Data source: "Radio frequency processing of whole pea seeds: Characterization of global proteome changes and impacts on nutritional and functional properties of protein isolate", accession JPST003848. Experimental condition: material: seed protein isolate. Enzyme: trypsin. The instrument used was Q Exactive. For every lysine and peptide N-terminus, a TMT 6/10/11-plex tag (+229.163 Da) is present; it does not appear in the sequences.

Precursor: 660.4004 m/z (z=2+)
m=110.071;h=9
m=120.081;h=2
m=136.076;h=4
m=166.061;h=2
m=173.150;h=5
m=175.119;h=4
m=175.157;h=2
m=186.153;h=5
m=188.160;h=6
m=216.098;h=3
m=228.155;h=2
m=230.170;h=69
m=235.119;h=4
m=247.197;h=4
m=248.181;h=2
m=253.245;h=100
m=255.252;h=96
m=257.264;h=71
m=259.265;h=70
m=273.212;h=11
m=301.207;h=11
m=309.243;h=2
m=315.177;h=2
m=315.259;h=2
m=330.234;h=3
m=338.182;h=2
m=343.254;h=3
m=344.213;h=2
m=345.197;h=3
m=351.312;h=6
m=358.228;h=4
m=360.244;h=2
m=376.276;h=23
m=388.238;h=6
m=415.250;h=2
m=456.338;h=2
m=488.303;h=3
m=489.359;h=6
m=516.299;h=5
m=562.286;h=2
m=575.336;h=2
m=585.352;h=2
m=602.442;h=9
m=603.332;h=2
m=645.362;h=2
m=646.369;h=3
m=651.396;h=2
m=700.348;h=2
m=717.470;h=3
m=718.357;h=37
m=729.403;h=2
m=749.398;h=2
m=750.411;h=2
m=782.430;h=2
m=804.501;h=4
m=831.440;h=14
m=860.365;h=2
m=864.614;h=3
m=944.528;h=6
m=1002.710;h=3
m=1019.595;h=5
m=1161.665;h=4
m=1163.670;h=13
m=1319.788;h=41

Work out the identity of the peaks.
230.170: whole tag
1319.788: p+
718.357: b5+
376.276: y1+
831.440: b6+
301.207: b1+
273.212: a1+
602.442: y3+
489.359: y2+
388.238: b2+
944.528: b7+
516.299: b3+
1019.595: y7+
804.501: y5+
488.303: a3+
717.470: y4+
603.332: b4+
360.244: a2+
651.396: p-H2O++
700.348: b5-H2O+
575.336: a4+

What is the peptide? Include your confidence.
ASQSDLIK [99%]

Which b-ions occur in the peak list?
b1, b2, b3, b4, b5, b6 and b7.